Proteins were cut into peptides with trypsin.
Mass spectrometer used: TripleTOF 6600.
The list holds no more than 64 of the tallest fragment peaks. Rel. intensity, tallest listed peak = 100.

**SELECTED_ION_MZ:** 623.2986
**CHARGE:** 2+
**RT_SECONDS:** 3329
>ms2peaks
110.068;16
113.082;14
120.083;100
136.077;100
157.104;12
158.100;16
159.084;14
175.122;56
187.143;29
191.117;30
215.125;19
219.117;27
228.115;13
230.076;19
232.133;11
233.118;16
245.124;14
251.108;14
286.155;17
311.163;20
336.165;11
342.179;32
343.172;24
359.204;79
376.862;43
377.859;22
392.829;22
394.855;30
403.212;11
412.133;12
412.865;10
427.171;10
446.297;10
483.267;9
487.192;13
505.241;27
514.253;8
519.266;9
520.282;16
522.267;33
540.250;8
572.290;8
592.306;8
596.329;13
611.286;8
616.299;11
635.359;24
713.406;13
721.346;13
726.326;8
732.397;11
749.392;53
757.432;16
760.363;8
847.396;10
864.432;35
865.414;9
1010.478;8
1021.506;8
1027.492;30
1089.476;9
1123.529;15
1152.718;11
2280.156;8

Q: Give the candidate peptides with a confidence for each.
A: AFYDNLYPSR
Confidence: confident, 99%

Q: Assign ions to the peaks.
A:
y1 175.122
y3 359.204
y4 522.267
y5 635.359
y6 749.392
y7 864.432
y8 1027.492
y8^2 514.253
b2 219.117
y2-NH3 245.124
y3-NH3 342.179
y4-NH3 505.241
y7-NH3 847.396
y8-NH3 1010.478
a2 191.117
imm. F 120.083
imm. Y 136.077